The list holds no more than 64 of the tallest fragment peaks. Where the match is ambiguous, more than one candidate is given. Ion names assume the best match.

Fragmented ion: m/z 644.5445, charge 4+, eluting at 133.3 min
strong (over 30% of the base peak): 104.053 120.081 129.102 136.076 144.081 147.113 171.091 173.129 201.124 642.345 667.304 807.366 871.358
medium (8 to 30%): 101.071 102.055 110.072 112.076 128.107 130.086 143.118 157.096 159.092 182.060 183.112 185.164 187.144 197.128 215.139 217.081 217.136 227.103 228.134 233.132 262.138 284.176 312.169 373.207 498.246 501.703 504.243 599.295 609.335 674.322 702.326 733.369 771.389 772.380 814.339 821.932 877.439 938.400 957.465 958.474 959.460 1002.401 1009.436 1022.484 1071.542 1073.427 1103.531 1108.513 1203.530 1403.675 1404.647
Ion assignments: immonium Y (136.076) | a2 (173.129) | b2 (201.124) | y1-H2O (129.102) | y7 (871.358) | y1 (147.113) | immonium F (120.081) | immonium M (104.053) | y7-CH4SO (807.366) | y5 (667.304) | y1-NH3 (130.086) | b8-NH3 isotope (958.474) | b8-NH3 (957.465) | y8 (1002.401) | immonium H (110.072) | immonium E (102.055) | y8-CH4SO (938.400) | b13++ (702.326) | y4 (504.243) | b13 (1403.675) | y9-CH4SO (1009.436) | y9 (1073.427) | internal-GVA (228.134) | y8++ (501.703) | immonium Q (101.071) | y2 (262.138) | y6 (814.339) | b2-H2O (183.112) | y10-CH4SO (1108.513) | internal-GV (157.096) | internal-VHNF (498.246)
Interpretation: VTYLVHNFEEGGGVAMGM[Oxidation]YNQDK
Certainty: 99%
Competing matches: none in contention
PTMs: oxidation on M18 | Formula: C112H167N29O37S2 | Monoisotopic mass: 2574.1519 Da | Matched intensity: 61% | Bond coverage: 10 of 22 | Protein: Isocitrate dehydrogenase [NADP] cytoplasmic (IDH1, O75874) | Organism: Homo sapiens | Neutral mass: 2574.149 Da | Order not shown by the fragments: V1-T2, Y3-G13, N20-Q21

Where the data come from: Sample: Homo sapiens. Proteins were proteolysed with trypsin. Fragmentation: HCD.